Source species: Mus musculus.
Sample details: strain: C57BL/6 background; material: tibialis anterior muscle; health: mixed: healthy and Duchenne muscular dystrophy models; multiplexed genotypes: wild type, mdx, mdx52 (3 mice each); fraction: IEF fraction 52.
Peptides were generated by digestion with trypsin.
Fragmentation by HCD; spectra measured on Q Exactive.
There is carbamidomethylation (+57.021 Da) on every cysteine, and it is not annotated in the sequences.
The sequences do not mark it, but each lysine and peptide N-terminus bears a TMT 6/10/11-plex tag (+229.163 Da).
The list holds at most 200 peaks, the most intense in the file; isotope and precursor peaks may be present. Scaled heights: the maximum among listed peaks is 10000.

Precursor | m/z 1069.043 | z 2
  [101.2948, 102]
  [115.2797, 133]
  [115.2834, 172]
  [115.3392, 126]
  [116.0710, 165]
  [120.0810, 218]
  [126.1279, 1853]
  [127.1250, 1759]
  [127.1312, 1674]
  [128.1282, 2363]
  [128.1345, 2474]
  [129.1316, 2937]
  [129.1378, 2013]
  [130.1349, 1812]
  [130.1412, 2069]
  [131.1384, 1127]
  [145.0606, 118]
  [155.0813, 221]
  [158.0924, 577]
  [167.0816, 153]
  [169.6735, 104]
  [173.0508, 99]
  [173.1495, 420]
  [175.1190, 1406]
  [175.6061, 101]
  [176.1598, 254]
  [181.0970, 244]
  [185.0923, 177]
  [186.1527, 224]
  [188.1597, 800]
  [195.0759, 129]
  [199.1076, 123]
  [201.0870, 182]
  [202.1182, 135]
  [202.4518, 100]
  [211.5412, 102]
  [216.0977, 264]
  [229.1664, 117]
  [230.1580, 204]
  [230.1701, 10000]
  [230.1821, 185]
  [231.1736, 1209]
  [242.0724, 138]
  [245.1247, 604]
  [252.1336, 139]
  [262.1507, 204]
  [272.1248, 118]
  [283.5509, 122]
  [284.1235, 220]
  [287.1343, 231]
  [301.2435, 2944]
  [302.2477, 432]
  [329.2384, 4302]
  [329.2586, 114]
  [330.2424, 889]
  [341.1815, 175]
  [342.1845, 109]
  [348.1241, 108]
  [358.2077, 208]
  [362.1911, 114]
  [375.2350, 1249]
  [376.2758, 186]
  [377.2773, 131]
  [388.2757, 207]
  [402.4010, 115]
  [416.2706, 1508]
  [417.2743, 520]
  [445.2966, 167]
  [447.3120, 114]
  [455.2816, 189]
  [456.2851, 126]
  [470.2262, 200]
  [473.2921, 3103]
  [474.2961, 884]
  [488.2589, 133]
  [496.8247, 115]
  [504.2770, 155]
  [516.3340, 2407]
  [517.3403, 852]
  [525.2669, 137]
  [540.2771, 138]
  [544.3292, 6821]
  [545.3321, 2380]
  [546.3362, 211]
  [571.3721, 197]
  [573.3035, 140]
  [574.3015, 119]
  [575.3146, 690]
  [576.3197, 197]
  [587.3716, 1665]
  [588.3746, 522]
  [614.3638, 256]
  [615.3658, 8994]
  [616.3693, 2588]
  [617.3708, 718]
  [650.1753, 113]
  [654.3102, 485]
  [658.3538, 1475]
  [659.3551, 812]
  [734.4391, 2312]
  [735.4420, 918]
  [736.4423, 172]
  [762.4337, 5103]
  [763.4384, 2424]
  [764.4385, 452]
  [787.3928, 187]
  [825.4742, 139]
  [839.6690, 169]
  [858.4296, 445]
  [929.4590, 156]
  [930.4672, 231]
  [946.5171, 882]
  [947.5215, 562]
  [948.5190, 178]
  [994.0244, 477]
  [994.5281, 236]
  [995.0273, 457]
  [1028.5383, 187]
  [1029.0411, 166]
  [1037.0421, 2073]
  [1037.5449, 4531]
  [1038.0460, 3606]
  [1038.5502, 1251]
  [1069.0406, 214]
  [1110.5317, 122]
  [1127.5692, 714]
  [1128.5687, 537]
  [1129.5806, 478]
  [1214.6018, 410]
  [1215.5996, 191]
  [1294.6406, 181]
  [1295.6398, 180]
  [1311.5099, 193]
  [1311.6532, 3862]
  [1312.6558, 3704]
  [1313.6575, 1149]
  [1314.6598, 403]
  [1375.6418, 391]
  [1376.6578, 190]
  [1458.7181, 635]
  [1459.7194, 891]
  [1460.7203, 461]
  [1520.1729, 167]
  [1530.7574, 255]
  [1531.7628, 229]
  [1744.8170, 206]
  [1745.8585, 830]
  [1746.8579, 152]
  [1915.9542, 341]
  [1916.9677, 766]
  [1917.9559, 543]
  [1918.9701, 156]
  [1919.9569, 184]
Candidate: VSGAAFPSPTAAEM[+15.9949]AEISR
Confidence: very strong
Mods: oxidation on M14
Chemical formula: C89[13C]4H150N23[15N]O31S
Calculated monoisotopic mass: 2136.0724 Da
Backbone bonds with an ion: 12 of 18
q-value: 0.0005
Measured neutral mass: 2136.071 Da
Residues the ladder does not order: P7-S8, P9-M14
Assigned peaks: 120.08: imm. F, 126.13: reporter ion, 127.13: reporter ion, 127.13: reporter ion, 128.13: reporter ion, 128.13: reporter ion, 129.13: reporter ion, 129.14: reporter ion, 130.13: reporter ion, 130.14: reporter ion, 131.14: reporter ion, 145.06: SG internal, 158.09: y1-NH3, 167.08: PS-H2O internal, 175.12: y1, 181.10: PT-H2O internal, 185.09: PS internal, 199.11: PT internal, 201.09: AE internal, 216.10: SGA internal, 230.17: cleaved tag, 231.17: cleaved tag M+1, 245.12: y2-NH3, 262.15: y2, 272.12: AAE internal, 287.13: SGAA internal, 301.24: a1, 302.25: a1 M+1, 329.24: b1, 330.24: b1 M+1, 341.18: PTAA internal, 348.12: AEM[+15.9949] internal, 358.21: y3-NH3, 375.24: y3, 388.28: a2, 416.27: b2, 417.27: b2 M+1, 445.30: a3, 455.28: b3-H2O, 470.23: PTAAE internal, 473.29: b3, 474.30: b3 M+1, 504.28: y4, 516.33: a4, 517.34: a4 M+1, 525.27: PSPTAA internal, 544.33: b4, 545.33: b4 M+1, 546.34: b4 M+2, 575.31: y5, 576.32: y5 M+1, 587.37: a5, 588.37: a5 M+1, 615.37: b5, 616.37: b5 M+1, 617.37: b5 M+2, 658.35: y6-CH4SO, 659.36: y6-CH4SO M+1, 734.44: a6, 735.44: a6 M+1, 736.44: a6 M+2, 762.43: b6, 763.44: b6 M+1, 764.44: b6 M+2, 787.39: y7-CH4SO, 858.43: y8-CH4SO, 946.52: b8, 947.52: b8 M+1, 948.52: b8 M+2, 1037.04: p-CH4SO^2, 1037.54: p-CH4SO^2 M+1, 1038.05: p-CH4SO^2 M+2, 1038.55: p-CH4SO^2 M+3, 1069.04: p^2, 1127.57: y11-CH4SO, 1128.57: y11-CH4SO M+1, 1129.58: y11-CH4SO M+2, 1214.60: y12-CH4SO, 1215.60: y12-CH4SO M+1, 1311.65: y13-CH4SO, 1312.66: y13-CH4SO M+1, 1313.66: y13-CH4SO M+2, 1314.66: y13-CH4SO M+3, 1375.64: y13, 1458.72: y14-CH4SO, 1459.72: y14-CH4SO M+1, 1460.72: y14-CH4SO M+2